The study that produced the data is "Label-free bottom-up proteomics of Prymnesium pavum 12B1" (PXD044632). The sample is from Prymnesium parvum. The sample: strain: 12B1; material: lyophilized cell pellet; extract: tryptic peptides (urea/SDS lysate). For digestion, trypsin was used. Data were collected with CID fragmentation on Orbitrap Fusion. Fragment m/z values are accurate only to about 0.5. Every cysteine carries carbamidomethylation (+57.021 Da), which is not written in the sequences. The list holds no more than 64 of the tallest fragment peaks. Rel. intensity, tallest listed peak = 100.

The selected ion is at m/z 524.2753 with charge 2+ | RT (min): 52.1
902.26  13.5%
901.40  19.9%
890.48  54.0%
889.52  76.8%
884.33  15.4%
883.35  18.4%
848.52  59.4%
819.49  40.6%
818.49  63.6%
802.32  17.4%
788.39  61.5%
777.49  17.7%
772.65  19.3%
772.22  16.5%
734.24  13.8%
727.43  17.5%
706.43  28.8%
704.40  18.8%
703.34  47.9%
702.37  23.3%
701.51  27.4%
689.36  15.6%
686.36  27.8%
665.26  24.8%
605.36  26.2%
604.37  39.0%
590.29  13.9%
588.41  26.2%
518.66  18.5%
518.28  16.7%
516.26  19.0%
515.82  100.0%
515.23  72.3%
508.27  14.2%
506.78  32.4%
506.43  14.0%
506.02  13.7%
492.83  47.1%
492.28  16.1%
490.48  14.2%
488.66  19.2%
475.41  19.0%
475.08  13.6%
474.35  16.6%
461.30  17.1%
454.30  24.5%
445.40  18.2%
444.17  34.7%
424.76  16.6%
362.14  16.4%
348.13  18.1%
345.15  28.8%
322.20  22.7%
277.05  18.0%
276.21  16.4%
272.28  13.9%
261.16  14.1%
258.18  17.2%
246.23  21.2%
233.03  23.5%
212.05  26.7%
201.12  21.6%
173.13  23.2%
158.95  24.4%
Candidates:
* ASADVNMIVK [0.99]
PTMs: none
Calculated monoisotopic mass: 1046.5430 Da
Mass error: -6.7 ppm
Protein match: Transcriptional regulatory protein (AB1Y20_017623, A0AB34JL21)
Residues: 145-154
Peak annotations:
b2 158.95
b3-H2O 212.05
y2 246.23
b4 345.15
b5 444.17
precursor-H2O(2+) 515.23
y5 604.37
y6-NH3 686.36
b7 689.36
y6 703.34
y6+i 704.40
b8 802.32
y7 818.49
y7+i 819.49
b9-H2O 883.35
y8 889.52
y8+i 890.48
b9 901.40
b9+i 902.26